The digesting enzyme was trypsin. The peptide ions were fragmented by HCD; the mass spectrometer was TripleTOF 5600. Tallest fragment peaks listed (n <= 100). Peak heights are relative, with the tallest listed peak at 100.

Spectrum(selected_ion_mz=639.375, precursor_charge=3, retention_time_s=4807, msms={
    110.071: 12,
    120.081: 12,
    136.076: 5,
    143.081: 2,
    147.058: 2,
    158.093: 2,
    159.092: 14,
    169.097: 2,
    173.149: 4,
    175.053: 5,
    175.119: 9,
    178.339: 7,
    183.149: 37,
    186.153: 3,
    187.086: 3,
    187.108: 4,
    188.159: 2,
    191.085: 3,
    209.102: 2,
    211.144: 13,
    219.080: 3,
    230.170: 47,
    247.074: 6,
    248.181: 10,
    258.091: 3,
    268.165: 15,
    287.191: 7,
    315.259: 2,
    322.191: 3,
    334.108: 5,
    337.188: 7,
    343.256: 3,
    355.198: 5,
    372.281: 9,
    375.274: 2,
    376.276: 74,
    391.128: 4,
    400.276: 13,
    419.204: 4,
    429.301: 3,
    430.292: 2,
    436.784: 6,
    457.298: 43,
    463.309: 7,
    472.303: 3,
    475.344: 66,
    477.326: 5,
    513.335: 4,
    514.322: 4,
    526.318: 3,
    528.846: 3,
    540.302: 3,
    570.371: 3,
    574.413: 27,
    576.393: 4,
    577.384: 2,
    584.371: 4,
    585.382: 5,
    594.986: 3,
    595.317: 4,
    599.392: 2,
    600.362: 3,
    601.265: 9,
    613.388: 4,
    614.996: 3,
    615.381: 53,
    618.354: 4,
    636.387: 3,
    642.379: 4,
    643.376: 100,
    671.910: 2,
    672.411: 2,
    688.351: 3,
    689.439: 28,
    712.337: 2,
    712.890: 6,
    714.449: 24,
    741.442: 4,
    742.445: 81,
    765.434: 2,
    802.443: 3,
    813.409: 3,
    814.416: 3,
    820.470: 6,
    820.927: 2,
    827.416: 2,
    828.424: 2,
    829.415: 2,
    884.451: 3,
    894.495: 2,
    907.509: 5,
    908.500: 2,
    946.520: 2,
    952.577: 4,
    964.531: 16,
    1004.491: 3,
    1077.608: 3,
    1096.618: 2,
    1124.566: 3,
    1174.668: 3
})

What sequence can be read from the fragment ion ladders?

The precursor at m/z 639.375, charge 3+, has a neutral mass of 1915.103 Da.

y ions in order from the C-terminus, measured from water plus a proton (19.018):
y1 376.276: +357.258 = K(+229.16)
y2 475.344: +99.068 = V
y3 574.413: +99.069 = V
y4 689.439: +115.026 = D
y6 907.509: +218.070 = a mass that would fit A + M(+15.99), or M + S
y7 964.531: +57.022 = G
y8 1077.608: +113.077 = L/I
y9 1174.668: +97.060 = P
Intact peptide (MH+) less the final y ion: 741.44 = a gap, left open

Stepping through the b ions from the N-terminus, beginning from a proton (1.007):
b1 287.191: +286.184 = G with the terminal +229.16
b2 400.276: +113.085 = L/I
b3 457.298: +57.022 = G
b4 643.376: +186.078 = W
b5 742.445: +99.069 = V
b7 952.577: +210.132 = a mass that would fit L/I + P

So far the sequence reads (tmt)-GLGWVPLG[gap 218.070]DVVK(tmt), with masses in place of the unread parts. L = Leu or Ile.

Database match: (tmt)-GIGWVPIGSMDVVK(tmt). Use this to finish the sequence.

218.070 Da is SM, whose residues add up to 218.073.
Peptide mass: 1915.101 Da (calculated).

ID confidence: very strong, 99%
Peak annotations:
m/z 159.092: imm(W)
m/z 183.149: PI-CO internal
m/z 191.085: SM-CO internal
m/z 211.144: PI internal
m/z 219.080: SM internal
m/z 230.170: whole tag
m/z 247.074: MD internal
m/z 268.165: PIG internal
m/z 287.191: b_1
m/z 334.108: SMD internal
m/z 355.198: PIGS internal
m/z 372.281: a_2
m/z 376.276: y_1
m/z 391.128: GSMD internal
m/z 400.276: b_2
m/z 429.301: a_3
m/z 457.298: b_3
m/z 475.344: y_2
m/z 574.413: y_3
m/z 601.265: PIGSMD internal
m/z 615.381: a_4
m/z 643.376: b_4
m/z 672.411: y_4-NH3
m/z 689.439: y_4
m/z 714.449: a_5
m/z 742.445: b_5
m/z 907.509: y_6
m/z 946.520: y_7-H2O
m/z 952.577: b_7
m/z 964.531: y_7
m/z 1077.608: y_8
m/z 1174.668: y_9